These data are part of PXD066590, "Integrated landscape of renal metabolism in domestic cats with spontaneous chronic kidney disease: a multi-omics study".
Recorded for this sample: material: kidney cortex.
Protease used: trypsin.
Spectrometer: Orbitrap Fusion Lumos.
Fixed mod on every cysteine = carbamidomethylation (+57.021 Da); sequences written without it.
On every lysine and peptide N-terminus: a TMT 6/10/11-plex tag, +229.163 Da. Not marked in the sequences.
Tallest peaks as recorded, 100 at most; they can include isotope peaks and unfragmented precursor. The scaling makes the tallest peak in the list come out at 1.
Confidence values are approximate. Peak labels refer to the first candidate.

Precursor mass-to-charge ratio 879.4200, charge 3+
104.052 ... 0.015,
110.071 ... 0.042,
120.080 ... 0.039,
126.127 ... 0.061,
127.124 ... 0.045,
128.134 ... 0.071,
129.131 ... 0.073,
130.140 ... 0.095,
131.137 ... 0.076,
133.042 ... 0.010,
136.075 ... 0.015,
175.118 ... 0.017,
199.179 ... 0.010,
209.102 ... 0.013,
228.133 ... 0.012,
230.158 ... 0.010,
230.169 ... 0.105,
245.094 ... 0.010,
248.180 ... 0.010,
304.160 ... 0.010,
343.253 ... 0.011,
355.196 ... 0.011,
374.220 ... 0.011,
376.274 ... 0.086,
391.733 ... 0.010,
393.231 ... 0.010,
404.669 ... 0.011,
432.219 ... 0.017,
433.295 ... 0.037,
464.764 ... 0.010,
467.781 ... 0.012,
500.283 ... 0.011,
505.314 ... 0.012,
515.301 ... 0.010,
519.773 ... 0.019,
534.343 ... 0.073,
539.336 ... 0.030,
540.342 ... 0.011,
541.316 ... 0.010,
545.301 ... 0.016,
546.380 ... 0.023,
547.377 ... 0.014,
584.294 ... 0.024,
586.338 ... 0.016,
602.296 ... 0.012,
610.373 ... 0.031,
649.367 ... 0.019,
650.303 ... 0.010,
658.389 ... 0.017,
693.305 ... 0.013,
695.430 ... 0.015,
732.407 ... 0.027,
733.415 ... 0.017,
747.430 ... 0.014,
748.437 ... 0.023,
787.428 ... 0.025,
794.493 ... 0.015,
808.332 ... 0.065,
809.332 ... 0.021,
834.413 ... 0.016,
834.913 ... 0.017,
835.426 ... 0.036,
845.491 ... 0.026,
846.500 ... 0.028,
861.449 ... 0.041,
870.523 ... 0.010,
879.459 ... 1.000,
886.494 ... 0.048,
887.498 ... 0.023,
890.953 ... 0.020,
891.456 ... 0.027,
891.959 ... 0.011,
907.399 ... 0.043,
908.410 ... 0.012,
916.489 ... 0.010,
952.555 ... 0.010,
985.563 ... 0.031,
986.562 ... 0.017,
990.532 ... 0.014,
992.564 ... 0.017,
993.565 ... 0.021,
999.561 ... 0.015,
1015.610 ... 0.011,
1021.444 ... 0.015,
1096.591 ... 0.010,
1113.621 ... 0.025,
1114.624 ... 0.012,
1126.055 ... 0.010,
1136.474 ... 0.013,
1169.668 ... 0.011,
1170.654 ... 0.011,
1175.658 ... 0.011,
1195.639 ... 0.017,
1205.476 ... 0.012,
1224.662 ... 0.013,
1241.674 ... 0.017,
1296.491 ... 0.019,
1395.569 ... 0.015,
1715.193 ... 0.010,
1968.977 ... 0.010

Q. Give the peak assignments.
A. y1 +R at 175.118; y2 +E at 304.160; y3 +Q at 432.219; y4 +L at 545.301; y5 +L at 658.389; y6 +E at 787.428; y7 +V at 886.494; y8 +V at 985.563; y9 +Q at 1113.621; y10 +Q at 1241.674; b4 at 693.305; b5 +D at 808.332; b6 +V at 907.399; b7 +N at 1021.444; b8 +D at 1136.474; b9 +C at 1296.491; b10 +V at 1395.569; y9-17 at 1096.591; y10-17 at 1224.662; imm. C(cam) at 133.042; whole tag at 230.169; reporter at 126.127; reporter at 127.124; reporter at 128.134; reporter at 129.131; reporter at 130.140; reporter at 131.137; b5 iso1 at 809.332; y7 iso1 at 887.498; b6 iso1 at 908.410; y8 iso1 at 986.562; y9 iso1 at 1114.624

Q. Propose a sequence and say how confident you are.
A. TDSCDVNDCVQQVVELLQER - 0.99